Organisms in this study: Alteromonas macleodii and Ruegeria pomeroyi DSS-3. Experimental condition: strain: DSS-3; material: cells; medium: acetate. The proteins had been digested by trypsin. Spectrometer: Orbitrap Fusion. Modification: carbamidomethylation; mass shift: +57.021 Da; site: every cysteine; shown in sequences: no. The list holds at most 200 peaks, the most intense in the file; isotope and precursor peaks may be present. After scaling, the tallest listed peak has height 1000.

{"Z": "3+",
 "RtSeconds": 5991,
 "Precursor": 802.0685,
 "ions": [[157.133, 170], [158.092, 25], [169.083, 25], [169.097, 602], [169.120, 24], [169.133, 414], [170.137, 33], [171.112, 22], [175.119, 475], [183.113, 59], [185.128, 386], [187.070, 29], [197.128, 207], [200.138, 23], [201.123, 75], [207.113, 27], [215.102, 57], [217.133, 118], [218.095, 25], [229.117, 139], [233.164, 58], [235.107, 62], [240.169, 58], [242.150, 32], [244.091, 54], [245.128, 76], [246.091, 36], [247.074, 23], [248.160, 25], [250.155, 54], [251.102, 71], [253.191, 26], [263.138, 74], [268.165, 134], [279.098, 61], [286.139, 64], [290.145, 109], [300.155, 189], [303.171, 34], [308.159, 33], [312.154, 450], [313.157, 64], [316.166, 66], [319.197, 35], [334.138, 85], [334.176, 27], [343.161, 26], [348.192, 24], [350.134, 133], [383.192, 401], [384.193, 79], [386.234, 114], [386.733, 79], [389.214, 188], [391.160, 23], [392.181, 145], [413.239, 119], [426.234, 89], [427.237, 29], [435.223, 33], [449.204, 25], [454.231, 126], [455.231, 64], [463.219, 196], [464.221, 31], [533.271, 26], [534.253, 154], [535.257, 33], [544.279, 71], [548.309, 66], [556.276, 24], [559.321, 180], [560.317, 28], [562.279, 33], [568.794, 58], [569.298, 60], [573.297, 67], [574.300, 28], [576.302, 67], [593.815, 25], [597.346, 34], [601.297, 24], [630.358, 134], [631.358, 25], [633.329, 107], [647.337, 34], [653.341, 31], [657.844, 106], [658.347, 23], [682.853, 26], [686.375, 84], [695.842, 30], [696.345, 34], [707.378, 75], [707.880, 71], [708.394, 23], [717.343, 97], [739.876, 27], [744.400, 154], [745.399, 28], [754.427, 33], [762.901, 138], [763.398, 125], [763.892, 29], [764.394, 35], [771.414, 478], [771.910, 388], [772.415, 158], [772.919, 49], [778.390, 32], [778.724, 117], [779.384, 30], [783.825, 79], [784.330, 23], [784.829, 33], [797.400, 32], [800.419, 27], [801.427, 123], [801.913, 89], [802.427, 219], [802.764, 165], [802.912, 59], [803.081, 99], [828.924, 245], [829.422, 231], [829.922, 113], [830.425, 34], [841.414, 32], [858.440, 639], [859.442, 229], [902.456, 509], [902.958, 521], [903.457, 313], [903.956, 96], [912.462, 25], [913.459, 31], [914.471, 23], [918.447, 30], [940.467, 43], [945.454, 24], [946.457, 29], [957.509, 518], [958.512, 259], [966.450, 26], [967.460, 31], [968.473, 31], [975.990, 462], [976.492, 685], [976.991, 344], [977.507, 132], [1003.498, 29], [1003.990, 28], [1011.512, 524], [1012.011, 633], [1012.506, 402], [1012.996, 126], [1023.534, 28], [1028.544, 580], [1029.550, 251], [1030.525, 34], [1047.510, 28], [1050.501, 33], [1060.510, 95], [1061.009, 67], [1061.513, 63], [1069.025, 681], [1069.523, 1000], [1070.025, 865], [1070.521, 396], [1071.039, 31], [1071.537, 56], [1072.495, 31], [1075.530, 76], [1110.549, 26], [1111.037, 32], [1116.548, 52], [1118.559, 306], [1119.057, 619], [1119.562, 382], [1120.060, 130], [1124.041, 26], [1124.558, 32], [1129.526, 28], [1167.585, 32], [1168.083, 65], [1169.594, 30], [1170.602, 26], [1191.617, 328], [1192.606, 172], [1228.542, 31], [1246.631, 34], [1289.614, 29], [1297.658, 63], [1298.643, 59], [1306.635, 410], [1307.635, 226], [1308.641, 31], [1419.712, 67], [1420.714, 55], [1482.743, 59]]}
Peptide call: APVDAFFDQVQVNSDNQVVRR, 99%
Theoretical neutral mass: 2403.1931 Da; Cleavages seen: 14 of 20; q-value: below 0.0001; Protein match: Glycine--tRNA ligase beta subunit (glyS, Q5LTQ5); Species: Ruegeria pomeroyi
Assignments: 158.092 -> y1-NH3 | 169.097 -> b2 | 175.119 -> y1 | 240.169 -> a3 | 250.155 -> b3-H2O | 268.165 -> b3 | 286.139 -> int(VDA) | 312.154 -> int(PVD) | 313.157 -> int(PVD) M+1 | 334.138 -> int(DAF) | 343.161 -> int(DQV) | 383.192 -> b4 | 384.193 -> b4 M+1 | 386.234 -> y6^2+ | 386.733 -> y6^2+ M+1 | 391.160 -> int(FDQ) | 426.234 -> a5 | 427.237 -> a5 M+1 | 454.231 -> b5 | 455.231 -> b5 M+1 | 544.279 -> y9^2+ | 593.815 -> y10^2+ | 601.297 -> b6 | 657.844 -> y11^2+ | 658.347 -> y11^2+ M+1 | 707.378 -> y12^2+ | 707.880 -> y12^2+ M+1 | 754.427 -> y6-NH3 | 762.901 -> y13-NH3^2+ | 763.398 -> y13-NH3^2+ M+1 | 771.414 -> y13^2+ | 771.910 -> y13^2+ M+1 | 772.415 -> y13^2+ M+2 | 772.919 -> y13^2+ M+3 | 778.390 -> y20^3+ | 828.924 -> y14^2+ | 829.422 -> y14^2+ M+1 | 829.922 -> y14^2+ M+2 | 830.425 -> y14^2+ M+3 | 902.456 -> y15^2+ | 902.958 -> y15^2+ M+1 | 903.457 -> y15^2+ M+2 | 903.956 -> y15^2+ M+3 | 975.990 -> y16^2+ | 976.492 -> y16^2+ M+1 | 976.991 -> y16^2+ M+2 | 1011.512 -> y17^2+ | 1012.011 -> y17^2+ M+1 | 1012.506 -> y17^2+ M+2 | 1060.510 -> y18-NH3^2+ | 1061.009 -> y18-NH3^2+ M+1 | 1061.513 -> y18-NH3^2+ M+2 | 1069.025 -> y18^2+ | 1069.523 -> y18^2+ M+1 | 1070.025 -> y18^2+ M+2 | 1070.521 -> y18^2+ M+3 | 1118.559 -> y19^2+ | 1119.057 -> y19^2+ M+1 | 1119.562 -> y19^2+ M+2 | 1120.060 -> y19^2+ M+3 | 1169.594 -> y10-NH3 | 1170.602 -> y10-NH3 M+1 | 1297.658 -> y11-NH3